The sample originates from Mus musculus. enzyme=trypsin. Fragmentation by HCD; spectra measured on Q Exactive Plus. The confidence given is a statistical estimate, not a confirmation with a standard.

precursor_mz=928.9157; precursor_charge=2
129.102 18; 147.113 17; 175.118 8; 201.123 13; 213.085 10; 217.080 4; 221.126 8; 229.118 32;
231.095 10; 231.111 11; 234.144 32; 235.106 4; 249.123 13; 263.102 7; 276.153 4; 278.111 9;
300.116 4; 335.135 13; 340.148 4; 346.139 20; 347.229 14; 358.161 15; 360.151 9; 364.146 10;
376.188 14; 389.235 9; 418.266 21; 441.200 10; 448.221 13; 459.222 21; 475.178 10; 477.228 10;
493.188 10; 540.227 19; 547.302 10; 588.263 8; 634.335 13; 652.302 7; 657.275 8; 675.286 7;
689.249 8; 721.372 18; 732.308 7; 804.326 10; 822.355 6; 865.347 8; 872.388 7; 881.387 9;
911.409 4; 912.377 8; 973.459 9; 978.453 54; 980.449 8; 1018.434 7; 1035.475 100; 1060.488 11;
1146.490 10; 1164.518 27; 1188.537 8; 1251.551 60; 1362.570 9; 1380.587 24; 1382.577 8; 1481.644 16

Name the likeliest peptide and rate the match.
{"LDFTESEGPC[Carbamidomethyl]SSEALSK": "99%"}

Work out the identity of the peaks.
y(1)-H2O+ (129.102), y(1)+ (147.113), a(2)+ (201.123), internal ES (217.080), internal FT-CO (221.126), b(2)+ (229.118), internal FT-H2O (231.111), y(2)+ (234.144), internal DF-CO (235.106), internal FT (249.123), internal DF (263.102), y(3)+ (347.229), b(3)+ (376.188), y(4)+ (418.266), y(8)++ (441.200), b(4)-H2O+ (459.222), b(4)+ (477.228), internal DFTE (493.188), y(5)+ (547.302), b(5)-H2O+ (588.263), y(6)+ (634.335), b(6)-H2O+ (675.286), y(7)+ (721.372), y(14)-H2O++ (732.308), b(7)-H2O+ (804.326), b(7)+ (822.355), y(8)+ (881.387), y(9)+ (978.453), y(10)-NH3+ (1018.434), y(10)+ (1035.475), y(11)-H2O+ (1146.490), y(11)+ (1164.518), y(12)+ (1251.551), y(13)-H2O+ (1362.570), y(13)+ (1380.587), y(14)+ (1481.644)

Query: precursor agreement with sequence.
Against the calculated m/z of 928.9146, the error is +1.2 ppm.